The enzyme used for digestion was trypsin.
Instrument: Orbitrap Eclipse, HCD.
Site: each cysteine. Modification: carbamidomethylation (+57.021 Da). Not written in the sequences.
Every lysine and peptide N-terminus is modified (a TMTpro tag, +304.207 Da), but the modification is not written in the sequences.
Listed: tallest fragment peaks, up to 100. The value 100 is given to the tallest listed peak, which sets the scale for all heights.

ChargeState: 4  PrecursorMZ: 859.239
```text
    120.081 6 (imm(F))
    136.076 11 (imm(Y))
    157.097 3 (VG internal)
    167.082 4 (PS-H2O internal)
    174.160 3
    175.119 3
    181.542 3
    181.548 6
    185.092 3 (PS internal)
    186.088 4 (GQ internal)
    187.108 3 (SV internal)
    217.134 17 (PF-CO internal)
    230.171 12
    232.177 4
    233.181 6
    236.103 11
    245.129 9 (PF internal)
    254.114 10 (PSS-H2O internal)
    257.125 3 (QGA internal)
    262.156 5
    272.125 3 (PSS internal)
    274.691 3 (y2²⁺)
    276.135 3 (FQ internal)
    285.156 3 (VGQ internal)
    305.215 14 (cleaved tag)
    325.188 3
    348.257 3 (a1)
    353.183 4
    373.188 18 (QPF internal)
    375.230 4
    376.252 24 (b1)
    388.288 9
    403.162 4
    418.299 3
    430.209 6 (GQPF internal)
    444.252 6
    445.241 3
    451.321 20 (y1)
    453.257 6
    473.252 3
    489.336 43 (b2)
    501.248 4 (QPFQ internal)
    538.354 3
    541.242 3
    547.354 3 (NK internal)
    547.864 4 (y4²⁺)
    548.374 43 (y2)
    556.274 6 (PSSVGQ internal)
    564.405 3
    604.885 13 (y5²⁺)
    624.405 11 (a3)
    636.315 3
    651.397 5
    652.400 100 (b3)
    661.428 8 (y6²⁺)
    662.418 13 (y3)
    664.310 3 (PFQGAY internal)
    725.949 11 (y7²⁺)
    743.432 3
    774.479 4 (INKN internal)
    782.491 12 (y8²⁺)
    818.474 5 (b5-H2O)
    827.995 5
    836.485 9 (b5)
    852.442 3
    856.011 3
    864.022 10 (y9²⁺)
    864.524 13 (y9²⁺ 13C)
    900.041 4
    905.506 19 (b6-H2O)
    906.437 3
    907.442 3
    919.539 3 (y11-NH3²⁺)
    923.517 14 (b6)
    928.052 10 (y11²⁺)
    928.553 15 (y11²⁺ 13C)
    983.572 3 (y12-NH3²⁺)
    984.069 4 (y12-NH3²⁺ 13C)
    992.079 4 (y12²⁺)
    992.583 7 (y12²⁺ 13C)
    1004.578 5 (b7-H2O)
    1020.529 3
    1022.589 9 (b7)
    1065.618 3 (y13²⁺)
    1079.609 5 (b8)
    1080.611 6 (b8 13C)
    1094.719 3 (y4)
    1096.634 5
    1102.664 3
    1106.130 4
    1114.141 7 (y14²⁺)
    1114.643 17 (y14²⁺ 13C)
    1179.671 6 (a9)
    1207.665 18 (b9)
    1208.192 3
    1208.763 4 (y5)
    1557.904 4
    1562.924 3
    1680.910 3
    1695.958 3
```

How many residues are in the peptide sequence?
A total of 23 residues.

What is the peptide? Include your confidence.
1) ALYPSSVGQPFQGAYLEINKNPK: near certain